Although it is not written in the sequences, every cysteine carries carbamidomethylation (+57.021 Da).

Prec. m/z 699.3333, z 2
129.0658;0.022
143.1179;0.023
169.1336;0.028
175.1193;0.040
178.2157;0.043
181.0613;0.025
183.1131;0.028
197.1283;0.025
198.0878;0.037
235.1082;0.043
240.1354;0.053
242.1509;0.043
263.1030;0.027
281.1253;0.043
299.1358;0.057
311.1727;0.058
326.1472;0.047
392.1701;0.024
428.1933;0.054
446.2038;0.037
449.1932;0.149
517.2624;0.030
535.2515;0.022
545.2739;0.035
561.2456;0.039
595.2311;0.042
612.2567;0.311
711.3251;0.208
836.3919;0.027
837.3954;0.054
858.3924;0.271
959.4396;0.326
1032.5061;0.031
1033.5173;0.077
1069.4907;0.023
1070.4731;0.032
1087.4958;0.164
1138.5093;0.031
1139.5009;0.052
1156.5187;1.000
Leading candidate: AVAS[Dehydrated]QPDSVDAAER (confidence 40%) / something else (confidence 60%)
Neutral mass: 1396.652 Da
Fragment matches: y1 (175.12) | y9 (959.44) | y10 (1087.50) | y11 (1156.52) | b3 (242.15) | b4 (311.17) | b9 (837.40) | y10-H2O (1069.49) | y10-NH3 (1070.47) | y10-H2O++ (535.25) | y11-H2O (1138.51) | y11-NH3 (1139.50) | a2 (143.12) | internal S[Dehydrated]Q (198.09) | internal VAS[Dehydrated] (240.14)

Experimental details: The sample was sourced from Homo sapiens. Experimental condition: material: retinal pigment epithelium, organelle-enriched fraction; clinical group: early AMD (Minnesota Grading System stage 2). Digestion protease: trypsin. The data come from Orbitrap Fusion Lumos.